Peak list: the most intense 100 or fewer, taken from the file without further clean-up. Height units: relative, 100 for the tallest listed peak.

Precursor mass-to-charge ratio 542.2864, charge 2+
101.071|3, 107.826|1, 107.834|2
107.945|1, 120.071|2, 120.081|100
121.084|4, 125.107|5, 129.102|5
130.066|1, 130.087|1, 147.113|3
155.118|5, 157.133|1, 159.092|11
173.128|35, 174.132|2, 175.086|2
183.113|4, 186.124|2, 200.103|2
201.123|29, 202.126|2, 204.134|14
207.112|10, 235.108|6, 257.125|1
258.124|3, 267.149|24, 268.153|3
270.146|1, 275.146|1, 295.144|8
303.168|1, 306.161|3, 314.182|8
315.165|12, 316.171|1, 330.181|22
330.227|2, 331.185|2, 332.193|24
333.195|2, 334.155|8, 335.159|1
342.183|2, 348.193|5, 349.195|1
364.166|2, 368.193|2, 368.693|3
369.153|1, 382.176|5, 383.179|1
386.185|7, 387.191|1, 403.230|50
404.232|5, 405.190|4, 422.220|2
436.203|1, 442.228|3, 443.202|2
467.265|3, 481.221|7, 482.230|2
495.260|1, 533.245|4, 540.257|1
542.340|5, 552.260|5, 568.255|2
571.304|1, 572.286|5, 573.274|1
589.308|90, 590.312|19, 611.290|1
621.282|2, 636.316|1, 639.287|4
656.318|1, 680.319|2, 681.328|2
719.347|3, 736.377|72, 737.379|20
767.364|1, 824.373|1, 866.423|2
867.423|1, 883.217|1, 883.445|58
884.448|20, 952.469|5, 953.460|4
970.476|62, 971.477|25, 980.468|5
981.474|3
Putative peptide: LSFFWAQGK
Chance of being right: 99%
Formula: C54H74N12O12
Matched intensity: 92%
Cleavages seen: 8 of 8
Protein's organism: Akkermansia muciniphila
Measured neutral mass: 1082.558 Da
Ions assigned:
147.113 → y1
204.134 → y2
332.193 → y3
403.230 → y4
589.308 → y5
736.377 → y6
368.693 → y6(2+)
883.445 → y7
442.228 → y7(2+)
970.476 → y8
201.123 → b2
348.193 → b3
495.260 → b4
129.102 → y1-18
130.087 → y1-17
186.124 → y2-18
314.182 → y3-18
315.165 → y3-17
572.286 → y5-17
719.347 → y6-17
866.423 → y7-17
952.469 → y8-18
953.460 → y8-17
183.113 → b2-18
330.181 → b3-18
173.128 → a2
467.265 → a4
200.103 → internal AQ
207.112 → internal SF-28
235.108 → internal SF
257.125 → internal AQG
258.124 → internal WA
267.149 → internal FF-28
295.144 → internal FF
306.161 → internal FW-28
334.155 → internal FW
364.166 → internal SFF-18
382.176 → internal SFF
386.185 → internal WAQ
405.190 → internal FWA
443.202 → internal WAQG
481.221 → internal FFW
552.260 → internal FFWA
568.255 → internal SFFW
101.071 → Q immonium
120.081 → F immonium
159.092 → W immonium
121.084 → F immonium iso1
174.132 → a2 iso1
202.126 → b2 iso1
268.153 → internal FF-28 iso1
316.171 → y3-17 iso1
331.185 → b3-18 iso1
333.195 → y3 iso1
335.159 → internal FW iso1
349.195 → b3 iso1
383.179 → internal SFF iso1
387.191 → internal WAQ iso1
404.232 → y4 iso1
590.312 → y5 iso1
737.379 → y6 iso1
867.423 → y7-17 iso1
884.448 → y7 iso1
971.477 → y8 iso1

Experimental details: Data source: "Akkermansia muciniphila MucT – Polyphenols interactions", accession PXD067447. Sample origin: Akkermansia muciniphila ATCC BAA-835. Sample conditions: strain: MucT (ATCC BAA-835); material: cells; medium: basal medium; treatment: vehicle control; time: 21 h. Digestion protease: trypsin. MS/MS on Orbitrap Exploris 480, fragmentation by HCD.